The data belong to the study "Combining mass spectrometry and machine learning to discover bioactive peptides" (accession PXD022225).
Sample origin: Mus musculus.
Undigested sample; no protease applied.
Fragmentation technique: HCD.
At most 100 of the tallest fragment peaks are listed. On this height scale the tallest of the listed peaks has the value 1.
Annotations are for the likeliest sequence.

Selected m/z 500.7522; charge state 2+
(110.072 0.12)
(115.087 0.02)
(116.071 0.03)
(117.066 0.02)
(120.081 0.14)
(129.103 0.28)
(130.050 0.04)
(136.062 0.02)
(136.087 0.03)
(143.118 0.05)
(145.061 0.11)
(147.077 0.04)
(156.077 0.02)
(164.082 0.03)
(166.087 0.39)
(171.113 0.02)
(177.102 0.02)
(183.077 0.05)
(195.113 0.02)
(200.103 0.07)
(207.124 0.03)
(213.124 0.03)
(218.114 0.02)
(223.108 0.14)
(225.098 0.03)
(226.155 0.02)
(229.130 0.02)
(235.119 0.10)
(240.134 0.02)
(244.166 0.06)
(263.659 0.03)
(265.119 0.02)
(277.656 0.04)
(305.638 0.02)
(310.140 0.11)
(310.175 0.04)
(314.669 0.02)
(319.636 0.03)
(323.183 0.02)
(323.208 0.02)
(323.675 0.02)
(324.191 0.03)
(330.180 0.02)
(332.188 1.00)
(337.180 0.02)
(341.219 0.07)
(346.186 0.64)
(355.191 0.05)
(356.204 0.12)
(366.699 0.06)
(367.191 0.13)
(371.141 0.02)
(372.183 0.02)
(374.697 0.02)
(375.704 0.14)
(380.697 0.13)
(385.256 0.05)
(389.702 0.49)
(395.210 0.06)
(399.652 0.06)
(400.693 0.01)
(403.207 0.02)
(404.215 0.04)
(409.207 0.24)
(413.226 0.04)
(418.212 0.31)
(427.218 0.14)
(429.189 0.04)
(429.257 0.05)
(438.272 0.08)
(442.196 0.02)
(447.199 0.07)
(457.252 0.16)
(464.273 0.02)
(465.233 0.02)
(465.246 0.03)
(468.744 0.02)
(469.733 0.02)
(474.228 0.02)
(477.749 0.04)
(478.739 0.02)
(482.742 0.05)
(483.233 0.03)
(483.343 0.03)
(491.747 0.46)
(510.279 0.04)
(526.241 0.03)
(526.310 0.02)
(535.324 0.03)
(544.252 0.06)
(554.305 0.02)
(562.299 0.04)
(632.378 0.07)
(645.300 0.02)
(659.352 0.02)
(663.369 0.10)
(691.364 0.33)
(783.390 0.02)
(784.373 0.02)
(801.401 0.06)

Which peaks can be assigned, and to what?
346.186	b6(2+)
389.702	b7(2+)
491.747	p-H2O(2+)
166.087	y1
691.364	b6
418.212	b8(2+)
409.207	b8-H2O(2+)
457.252	b4
223.108	y2
120.081	imm F
380.697	b7-H2O(2+)
356.204	b3
110.072	imm H
310.140	y3
145.061	SG internal
235.119	PH internal
663.369	a6
200.103	b2
447.199	y4
801.401	y7
544.252	y5
183.077	b2-NH3
429.257	a4
277.656	b5(2+)
429.189	y4-H2O
207.124	PH-CO internal
225.098	HS internal
526.241	y5-H2O
554.305	b5
784.373	y7-NH3
465.233	y8(2+)
117.066	SG-CO internal
337.180	b6-H2O(2+)
229.130	b4(2+)
526.310	a5
645.300	y6
783.390	y7-H2O

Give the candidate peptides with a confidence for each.
AQRTPHSGF
Probability: 99%